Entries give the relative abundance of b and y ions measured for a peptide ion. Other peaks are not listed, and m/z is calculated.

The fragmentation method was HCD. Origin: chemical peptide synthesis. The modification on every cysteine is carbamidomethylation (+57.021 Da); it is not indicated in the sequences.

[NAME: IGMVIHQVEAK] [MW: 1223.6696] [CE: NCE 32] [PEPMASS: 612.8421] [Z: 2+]
# mz	Int.	Ion
147.113	539	y1
171.113	286	b2
218.150	548	y2
302.153	561	b3
356.193	107	y6++
401.222	276	b4
412.735	274	y7++
446.261	195	y4
462.269	255	y8++
527.789	229	y9++
556.300	639	y10++
574.320	400	y5
651.365	89	b6
711.378	999	y6
779.423	100	b7
824.462	999	y7
878.492	198	b8
923.531	426	y8
1007.534	231	b9
1078.571	78	b10
1111.593	396	y10
END

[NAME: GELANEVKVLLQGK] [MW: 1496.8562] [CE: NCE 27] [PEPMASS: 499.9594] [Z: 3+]
# mz	Int.	Ion
147.113	6	y1
187.071	205	b2
204.134	37	y2
279.684	2	y5++
300.155	38	b3
329.218	3	y6++
332.193	21	y3
371.193	5	b4
393.266	15	y7++
442.800	19	y8++
445.277	48	y4
507.321	12	y9++
558.361	43	y5
564.343	171	y10++
599.861	547	y11++
614.278	2	b6
656.403	999	y12++
713.346	1	b7
720.925	3	y13++
785.524	39	y7
841.441	2	b8
884.593	25	y8
940.510	6	b9
1013.635	9	y9
1127.678	5	y10
END

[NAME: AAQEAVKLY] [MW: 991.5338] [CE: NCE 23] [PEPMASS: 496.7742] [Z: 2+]
# mz	Int.	Ion
136.074	91	imm. Y
143.081	265	b2
182.081	531	y1
271.140	293	b3
295.165	247	y2
297.186	15	y5++
349.695	47	b7++
361.708	3	y6++
400.183	200	b4
406.237	54	b8++
423.260	486	y3
425.737	999	y7++
461.256	160	y8++
471.220	210	b5
522.329	312	y4
570.288	304	b6
593.366	471	y5
698.383	142	b7
722.408	647	y6
811.467	435	b8
850.467	170	y7
921.504	32	y8
END

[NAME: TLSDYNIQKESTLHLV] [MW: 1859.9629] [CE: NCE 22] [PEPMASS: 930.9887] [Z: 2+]
# mz	Int.	Ion
215.139	45	b2
368.229	215	y3
417.198	19	b4
481.313	34	y4
580.261	27	b5
669.393	48	y6
694.304	35	b6
722.893	128	y12++
780.407	52	y13++
798.436	46	y7
807.388	100	b7
815.907	695	b14++
823.923	215	y14++
872.449	999	b15++
926.531	68	y8
935.447	24	b8
1054.589	85	y9
1167.673	25	y10
1192.584	40	b10
1281.716	31	y11
1493.748	73	b13
END

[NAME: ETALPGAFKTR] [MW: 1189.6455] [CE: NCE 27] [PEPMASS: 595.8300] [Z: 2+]
# mz	Int.	Ion
175.119	31	y1
231.098	27	b2
302.135	271	b3
388.724	239	y7++
415.219	51	b4
445.266	66	y8++
480.785	39	y9++
531.309	9	y10++
551.330	21	y4
622.367	10	y5
679.389	40	y6
776.441	999	y7
889.525	49	y8
960.562	62	y9
END

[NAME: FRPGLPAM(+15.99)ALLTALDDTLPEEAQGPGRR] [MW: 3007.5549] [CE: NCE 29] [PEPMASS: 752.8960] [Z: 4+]
# mz	Int.	Ion
175.119	77	y1
286.171	21	b5++
304.177	104	b2
334.698	60	b6++
370.216	79	b7++
443.734	355	b8++
479.252	606	b9++
535.794	402	b10++
548.778	106	y10++
571.335	226	b5
592.336	176	b11++
605.320	52	y11++
642.860	95	b12++
655.844	228	y12++
670.374	56	y6
678.379	77	b13++
708.375	31	y20+++
713.358	289	y13++
734.921	37	b14++
739.425	153	b7
770.871	548	y14++
813.416	32	y23+++
827.413	597	y15++
862.932	554	y16++
870.454	44	y8
886.460	97	b8
902.469	81	y26+++
913.456	999	y17++
957.497	225	b9
969.998	590	y18++
1026.540	74	y19++
1062.058	62	y20++
1070.582	161	b10
1183.666	54	b11
END

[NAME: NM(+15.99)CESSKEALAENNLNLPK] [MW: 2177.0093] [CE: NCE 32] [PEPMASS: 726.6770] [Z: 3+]
# mz	Int.	Ion
147.113	115	y1
244.166	340	y2
262.086	160	b2
357.250	58	y3
471.293	72	y4
527.202	35	b9++
551.159	40	b4
727.404	999	y13++
797.827	42	b14++
812.462	116	y7
878.957	40	y16++
941.505	121	y8
958.973	81	y17++
1012.542	143	y9
1053.398	61	b9
1125.626	44	y10
END

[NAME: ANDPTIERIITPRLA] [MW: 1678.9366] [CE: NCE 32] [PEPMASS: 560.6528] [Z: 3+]
# mz	Int.	Ion
186.087	127	b2
203.139	35	y2
301.114	72	b3
456.293	46	y4
470.309	55	y8++
534.830	34	y9++
557.341	43	y5
591.372	90	y10++
641.896	197	y11++
690.422	999	y12++
747.936	235	y13++
804.957	39	y14++
END

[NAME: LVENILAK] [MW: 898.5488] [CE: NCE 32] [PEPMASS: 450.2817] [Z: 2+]
# mz	Int.	Ion
147.113	213	y1
213.160	311	b2
218.150	245	y2
331.234	311	y3
342.202	14	b3
393.740	36	y7++
444.318	84	y4
456.245	96	b4
558.361	175	y5
569.329	48	b5
687.404	999	y6
786.472	323	y7
END